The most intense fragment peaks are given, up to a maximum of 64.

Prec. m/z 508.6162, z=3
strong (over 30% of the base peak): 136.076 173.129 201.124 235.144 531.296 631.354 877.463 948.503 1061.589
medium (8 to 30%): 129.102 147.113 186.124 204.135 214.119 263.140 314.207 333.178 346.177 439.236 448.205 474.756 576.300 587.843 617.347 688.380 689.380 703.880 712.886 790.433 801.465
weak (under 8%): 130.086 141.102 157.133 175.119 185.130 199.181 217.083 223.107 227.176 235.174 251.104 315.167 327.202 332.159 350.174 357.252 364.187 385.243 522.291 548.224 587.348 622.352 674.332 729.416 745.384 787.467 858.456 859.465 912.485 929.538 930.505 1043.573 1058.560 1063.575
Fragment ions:
147.113	y1 +K
204.135	y2 +G
333.178	y3 +E
448.205	y4 +D
576.300	y5 +K
689.380	y6 +L
790.433	y7 +T
877.463	y8 +S
439.236	y8^2+
948.503	y9 +A
474.756	y9^2+
1061.589	y10 +L
531.296	y10^2+
587.843	y11^2+ +I
631.354	y12^2+ +S
712.886	y13^2+ +Y
263.140	b2 +VY
350.174	b3 +S
129.102	y1-18
130.086	y1-17
186.124	y2-18
315.167	y3-18
1043.573	y10-18
522.291	y10-18^2+
622.352	y12-18^2+
703.880	y13-18^2+
332.159	b3-18
235.144	a2
157.133	internal LA-28
173.129	internal SI-28
185.130	internal LA
199.181	internal IL-28
201.124	internal SI
223.107	internal YS-28
227.176	internal IL
251.104	internal YS
314.207	internal SIL
346.177	internal YSI-18
364.187	internal YSI
385.243	internal SILA
136.076	imm. Y
ID: VYSILASTLKDEGK (confident, 99%)
PTMs: none; Calculated mass: 1522.8243 Da; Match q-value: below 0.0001; Order not fixed by the main ion series: none
Looks chimeric with: NVIAPLMTR/2 at m/z 507.79, with y1 175.119, b2 214.119, b3 327.202, y5 617.347, y6 688.380, y7 801.465

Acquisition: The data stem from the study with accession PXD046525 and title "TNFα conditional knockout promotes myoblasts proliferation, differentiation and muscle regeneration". The analysed material came from Mus musculus. Nuclear/cytoplasmic protein kit extraction, sonication, acetone precipitation, trypsin digestion, DTT/IAA; nanoLC (EASY-nLC 1200, 25 cm C18, 90 min gradient) on Orbitrap Exploris 480 with FAIMS (-45/-65 V), DDA top-25 HCD. Experimental condition: material: primary myoblasts; genotype: floxed control (Tnf flox); time: 2 days differentiation; extract: cytoplasmic protein fraction. Digested with trypsin. Acquired on Orbitrap Exploris 480 with HCD.